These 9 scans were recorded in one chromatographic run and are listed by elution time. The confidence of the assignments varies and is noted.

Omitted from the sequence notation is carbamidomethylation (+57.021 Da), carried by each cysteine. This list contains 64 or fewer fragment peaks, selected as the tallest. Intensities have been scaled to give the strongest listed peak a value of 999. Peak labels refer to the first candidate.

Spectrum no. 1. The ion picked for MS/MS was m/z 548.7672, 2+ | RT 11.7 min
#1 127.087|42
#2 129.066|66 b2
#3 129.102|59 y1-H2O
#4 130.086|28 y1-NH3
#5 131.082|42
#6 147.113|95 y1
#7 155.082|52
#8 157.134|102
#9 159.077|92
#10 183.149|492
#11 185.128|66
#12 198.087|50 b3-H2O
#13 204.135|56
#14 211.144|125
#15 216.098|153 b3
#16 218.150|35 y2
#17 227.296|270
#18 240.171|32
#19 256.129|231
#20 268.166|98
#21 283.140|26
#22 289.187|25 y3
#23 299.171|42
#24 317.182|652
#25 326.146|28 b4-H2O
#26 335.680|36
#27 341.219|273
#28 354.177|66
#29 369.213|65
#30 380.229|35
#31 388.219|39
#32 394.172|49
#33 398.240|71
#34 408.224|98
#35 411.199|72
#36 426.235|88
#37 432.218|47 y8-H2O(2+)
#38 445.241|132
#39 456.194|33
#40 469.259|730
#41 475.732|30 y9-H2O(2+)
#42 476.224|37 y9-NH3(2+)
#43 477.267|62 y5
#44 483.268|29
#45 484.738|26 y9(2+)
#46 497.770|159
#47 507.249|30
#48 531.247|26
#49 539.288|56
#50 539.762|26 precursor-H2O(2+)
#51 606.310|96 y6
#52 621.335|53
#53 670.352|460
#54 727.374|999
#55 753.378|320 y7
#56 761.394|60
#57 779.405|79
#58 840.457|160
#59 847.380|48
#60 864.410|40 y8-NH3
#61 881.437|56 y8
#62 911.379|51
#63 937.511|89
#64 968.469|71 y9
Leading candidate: GASQFETSAAK (0.99)
Mass error: +0.2 ppm
Bonds covered: 8 of 10
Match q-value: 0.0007

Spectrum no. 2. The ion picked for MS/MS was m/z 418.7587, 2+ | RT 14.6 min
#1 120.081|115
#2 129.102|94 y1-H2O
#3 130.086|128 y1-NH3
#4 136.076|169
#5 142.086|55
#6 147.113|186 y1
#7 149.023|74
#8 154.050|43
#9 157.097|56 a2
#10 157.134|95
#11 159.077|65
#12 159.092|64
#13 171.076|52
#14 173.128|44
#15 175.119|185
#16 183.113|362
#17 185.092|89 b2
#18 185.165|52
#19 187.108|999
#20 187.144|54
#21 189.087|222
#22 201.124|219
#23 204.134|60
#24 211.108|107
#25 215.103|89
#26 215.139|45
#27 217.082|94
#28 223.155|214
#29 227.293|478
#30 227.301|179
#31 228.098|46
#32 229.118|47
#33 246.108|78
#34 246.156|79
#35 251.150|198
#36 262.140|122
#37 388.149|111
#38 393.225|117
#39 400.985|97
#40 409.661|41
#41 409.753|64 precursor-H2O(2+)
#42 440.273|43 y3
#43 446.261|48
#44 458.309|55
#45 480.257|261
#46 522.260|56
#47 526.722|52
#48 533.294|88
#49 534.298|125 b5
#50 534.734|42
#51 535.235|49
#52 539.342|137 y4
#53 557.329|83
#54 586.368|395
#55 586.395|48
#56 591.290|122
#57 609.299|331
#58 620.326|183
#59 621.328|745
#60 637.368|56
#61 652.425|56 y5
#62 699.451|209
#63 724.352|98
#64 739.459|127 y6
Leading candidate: PSIVHRK (0.90)
Mass error: +0.0 ppm
Bonds covered: 6 of 6
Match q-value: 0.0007

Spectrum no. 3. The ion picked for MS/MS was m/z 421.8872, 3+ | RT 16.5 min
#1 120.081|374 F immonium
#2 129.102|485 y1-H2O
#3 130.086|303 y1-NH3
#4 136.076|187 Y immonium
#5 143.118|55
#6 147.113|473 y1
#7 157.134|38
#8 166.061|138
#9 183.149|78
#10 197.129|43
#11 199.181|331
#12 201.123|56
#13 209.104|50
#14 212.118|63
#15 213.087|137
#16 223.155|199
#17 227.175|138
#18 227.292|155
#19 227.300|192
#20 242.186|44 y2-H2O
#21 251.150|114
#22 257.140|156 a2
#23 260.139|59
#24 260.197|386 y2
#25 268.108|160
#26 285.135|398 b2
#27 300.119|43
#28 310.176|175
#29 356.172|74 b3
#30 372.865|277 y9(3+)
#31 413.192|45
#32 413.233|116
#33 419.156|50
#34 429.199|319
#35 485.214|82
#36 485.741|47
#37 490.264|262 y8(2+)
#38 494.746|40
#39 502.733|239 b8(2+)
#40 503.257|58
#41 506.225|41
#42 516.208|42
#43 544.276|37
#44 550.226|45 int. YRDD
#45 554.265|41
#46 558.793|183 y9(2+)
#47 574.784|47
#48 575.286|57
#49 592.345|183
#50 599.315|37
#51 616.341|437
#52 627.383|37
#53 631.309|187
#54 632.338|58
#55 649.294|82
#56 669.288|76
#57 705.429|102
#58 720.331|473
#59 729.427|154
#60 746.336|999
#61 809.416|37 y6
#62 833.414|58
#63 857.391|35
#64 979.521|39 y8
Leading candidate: FHAVYRDDLK (0.99)
Mass error: -0.8 ppm
Bonds covered: 6 of 9
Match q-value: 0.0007
Protein match: Protein S100-A8 (S100A8, P05109)
Protein positions: 26-35

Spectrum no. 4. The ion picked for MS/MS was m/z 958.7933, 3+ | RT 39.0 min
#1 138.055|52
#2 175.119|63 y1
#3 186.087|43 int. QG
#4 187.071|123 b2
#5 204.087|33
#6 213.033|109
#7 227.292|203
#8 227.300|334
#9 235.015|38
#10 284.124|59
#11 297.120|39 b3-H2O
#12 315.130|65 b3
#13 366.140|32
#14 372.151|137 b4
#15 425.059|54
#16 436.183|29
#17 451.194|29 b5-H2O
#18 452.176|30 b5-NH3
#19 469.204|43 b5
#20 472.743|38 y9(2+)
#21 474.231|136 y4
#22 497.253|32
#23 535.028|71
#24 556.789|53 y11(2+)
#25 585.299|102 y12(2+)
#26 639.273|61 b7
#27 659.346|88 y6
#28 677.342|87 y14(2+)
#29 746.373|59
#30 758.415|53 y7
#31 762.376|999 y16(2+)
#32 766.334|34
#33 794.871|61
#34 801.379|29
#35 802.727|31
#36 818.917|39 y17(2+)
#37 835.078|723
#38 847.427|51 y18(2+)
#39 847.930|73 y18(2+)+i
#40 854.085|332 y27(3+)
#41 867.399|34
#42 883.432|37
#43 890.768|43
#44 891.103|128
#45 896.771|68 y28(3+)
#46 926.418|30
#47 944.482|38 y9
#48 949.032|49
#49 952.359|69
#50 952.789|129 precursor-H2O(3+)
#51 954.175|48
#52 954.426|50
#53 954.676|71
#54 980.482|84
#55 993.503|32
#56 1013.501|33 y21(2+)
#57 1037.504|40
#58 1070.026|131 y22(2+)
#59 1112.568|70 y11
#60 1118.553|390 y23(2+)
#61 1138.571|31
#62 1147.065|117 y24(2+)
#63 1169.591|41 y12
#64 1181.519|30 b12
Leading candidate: GEQGPP(ox)GPP(ox)GFQGLP(ox)GPSGPAGEVGKP(ox)GER (0.75)

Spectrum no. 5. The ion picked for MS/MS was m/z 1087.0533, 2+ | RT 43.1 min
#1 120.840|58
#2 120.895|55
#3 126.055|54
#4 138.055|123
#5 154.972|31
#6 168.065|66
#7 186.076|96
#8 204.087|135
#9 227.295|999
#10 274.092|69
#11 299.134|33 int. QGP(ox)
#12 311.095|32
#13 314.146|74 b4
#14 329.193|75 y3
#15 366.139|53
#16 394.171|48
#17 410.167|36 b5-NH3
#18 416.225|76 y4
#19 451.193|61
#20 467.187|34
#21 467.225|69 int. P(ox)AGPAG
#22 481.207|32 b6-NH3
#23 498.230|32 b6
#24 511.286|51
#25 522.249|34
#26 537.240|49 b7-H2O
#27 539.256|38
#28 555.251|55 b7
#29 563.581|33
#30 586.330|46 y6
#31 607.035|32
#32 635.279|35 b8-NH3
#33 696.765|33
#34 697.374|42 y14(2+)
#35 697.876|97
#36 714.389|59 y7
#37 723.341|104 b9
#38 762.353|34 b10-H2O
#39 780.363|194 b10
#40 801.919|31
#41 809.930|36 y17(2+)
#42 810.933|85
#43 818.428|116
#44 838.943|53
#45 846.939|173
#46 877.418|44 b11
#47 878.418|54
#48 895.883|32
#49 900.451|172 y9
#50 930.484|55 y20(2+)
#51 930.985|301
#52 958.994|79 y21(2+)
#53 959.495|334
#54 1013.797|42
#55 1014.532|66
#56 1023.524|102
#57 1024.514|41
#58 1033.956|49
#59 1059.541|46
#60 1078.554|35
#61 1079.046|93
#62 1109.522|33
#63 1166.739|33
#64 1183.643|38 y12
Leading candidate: GAQGP(ox)AGPAGPP(ox)GLIGEQGISGPR (0.70)

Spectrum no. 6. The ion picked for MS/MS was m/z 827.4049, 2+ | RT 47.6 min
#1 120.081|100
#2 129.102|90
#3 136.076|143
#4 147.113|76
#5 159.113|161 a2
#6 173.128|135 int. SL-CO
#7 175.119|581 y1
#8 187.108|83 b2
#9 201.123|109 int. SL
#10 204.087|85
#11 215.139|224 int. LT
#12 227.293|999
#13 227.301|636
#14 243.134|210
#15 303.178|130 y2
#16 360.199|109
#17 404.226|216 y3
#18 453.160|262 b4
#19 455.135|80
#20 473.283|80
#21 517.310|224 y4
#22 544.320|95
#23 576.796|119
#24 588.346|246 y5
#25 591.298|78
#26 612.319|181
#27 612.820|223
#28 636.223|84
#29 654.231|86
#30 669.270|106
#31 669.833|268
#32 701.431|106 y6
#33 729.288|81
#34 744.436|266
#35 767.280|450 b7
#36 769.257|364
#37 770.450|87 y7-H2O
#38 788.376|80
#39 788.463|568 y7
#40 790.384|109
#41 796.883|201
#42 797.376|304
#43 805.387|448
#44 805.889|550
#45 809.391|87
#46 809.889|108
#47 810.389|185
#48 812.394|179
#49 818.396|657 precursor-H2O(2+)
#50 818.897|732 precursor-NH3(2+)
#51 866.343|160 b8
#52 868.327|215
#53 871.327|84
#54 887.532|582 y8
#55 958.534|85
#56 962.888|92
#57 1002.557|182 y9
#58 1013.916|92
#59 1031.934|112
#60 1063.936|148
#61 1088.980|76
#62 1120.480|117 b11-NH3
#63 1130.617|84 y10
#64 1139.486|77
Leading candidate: SVEDAQDVSLALTQR plus a sodium ion in place of a proton (+21.982 Da), site not determined (0.90)
Protein match: Collagen alpha-3(VI) chain (COL6A3, P12111)
Protein positions: 1755-1769

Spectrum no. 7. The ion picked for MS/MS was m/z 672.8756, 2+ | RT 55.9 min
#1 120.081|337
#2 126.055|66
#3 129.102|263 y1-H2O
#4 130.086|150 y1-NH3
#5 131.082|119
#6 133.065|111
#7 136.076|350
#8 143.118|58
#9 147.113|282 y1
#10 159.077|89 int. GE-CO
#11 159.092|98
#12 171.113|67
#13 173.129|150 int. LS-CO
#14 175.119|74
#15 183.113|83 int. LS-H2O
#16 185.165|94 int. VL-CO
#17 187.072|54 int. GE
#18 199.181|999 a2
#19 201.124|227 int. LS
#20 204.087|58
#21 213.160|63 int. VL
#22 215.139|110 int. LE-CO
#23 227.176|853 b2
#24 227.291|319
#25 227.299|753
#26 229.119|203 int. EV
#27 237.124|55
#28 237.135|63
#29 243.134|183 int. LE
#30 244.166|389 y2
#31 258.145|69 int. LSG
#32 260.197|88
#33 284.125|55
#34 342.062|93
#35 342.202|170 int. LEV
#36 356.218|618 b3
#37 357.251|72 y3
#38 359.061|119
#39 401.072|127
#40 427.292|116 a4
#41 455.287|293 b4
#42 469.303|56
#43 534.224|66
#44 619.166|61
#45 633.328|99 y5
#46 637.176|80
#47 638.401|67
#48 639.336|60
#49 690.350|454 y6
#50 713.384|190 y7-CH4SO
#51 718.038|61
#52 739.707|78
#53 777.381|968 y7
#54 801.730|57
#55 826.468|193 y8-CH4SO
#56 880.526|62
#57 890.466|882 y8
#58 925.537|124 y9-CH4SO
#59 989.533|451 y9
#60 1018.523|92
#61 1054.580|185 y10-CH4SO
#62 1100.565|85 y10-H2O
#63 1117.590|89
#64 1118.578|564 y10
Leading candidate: LLEVLSGEM(ox)LPK (0.99)
Mass error: -0.3 ppm
Bonds covered: 9 of 11
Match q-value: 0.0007
Protein match: Spectrin beta chain, erythrocytic (SPTB, P11277)
Protein positions: 91-102

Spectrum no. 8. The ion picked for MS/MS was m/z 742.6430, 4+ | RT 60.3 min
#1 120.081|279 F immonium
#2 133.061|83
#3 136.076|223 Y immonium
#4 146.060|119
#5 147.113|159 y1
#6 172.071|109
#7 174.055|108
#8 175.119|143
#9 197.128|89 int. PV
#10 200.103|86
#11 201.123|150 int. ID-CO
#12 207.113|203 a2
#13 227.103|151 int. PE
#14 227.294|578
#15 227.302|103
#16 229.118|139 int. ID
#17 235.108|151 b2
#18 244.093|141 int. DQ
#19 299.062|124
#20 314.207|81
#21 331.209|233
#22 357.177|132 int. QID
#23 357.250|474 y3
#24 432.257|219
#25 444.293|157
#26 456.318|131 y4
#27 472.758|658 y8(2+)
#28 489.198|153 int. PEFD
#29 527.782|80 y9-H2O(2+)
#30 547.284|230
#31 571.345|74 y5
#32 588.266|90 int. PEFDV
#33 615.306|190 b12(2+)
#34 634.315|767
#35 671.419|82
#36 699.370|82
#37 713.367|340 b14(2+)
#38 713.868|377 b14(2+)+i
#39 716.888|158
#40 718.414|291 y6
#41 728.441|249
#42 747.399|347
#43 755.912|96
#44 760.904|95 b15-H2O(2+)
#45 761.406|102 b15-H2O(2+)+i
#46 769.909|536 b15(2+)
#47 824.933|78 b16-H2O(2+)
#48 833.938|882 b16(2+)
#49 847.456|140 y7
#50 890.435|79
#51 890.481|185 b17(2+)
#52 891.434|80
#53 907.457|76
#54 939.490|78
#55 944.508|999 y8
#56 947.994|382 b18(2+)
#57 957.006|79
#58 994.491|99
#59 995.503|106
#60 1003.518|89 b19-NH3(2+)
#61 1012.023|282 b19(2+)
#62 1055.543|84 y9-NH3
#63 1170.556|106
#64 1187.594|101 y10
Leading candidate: AYLGPHPASPHTPVIQIDQPEFDVPLK selected as M+1 (0.99)
Bonds covered: 14 of 26
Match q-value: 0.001
Protein match: Kell blood group glycoprotein (KEL, P23276)
Protein positions: 209-235

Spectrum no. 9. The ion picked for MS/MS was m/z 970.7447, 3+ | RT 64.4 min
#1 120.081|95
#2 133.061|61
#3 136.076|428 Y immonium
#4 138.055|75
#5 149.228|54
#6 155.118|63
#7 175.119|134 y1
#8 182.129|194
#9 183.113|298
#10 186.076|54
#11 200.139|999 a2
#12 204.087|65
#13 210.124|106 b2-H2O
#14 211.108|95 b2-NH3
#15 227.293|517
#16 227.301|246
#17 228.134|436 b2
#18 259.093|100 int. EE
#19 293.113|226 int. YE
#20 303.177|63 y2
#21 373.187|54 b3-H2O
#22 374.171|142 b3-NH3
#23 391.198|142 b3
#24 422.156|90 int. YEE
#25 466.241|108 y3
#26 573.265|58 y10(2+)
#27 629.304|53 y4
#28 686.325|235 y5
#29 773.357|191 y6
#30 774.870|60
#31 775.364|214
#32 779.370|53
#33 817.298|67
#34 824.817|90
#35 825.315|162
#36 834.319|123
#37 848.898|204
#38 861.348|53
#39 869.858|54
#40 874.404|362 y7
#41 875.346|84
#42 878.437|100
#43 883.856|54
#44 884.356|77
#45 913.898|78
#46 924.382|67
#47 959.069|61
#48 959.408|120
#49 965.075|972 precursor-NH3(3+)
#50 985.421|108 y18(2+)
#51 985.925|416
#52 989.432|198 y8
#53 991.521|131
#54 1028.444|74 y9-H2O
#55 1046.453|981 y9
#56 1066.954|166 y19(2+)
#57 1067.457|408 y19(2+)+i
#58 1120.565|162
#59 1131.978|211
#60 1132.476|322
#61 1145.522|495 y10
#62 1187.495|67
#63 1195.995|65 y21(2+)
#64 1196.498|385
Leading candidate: QVYEEEYGSSLEDDVVGDTSGYYQR plus a sodium ion in place of a proton (+21.982 Da), site not determined (0.90)
Protein match: Annexin A5 (ANXA5, P08758)
Protein positions: 127-151

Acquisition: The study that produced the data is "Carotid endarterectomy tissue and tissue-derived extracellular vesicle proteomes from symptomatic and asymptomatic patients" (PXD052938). Sampled organism(s): Homo sapiens. Proteolysis was carried out with trypsin. Recorded with HCD fragmentation (instrument: Orbitrap Exploris 480).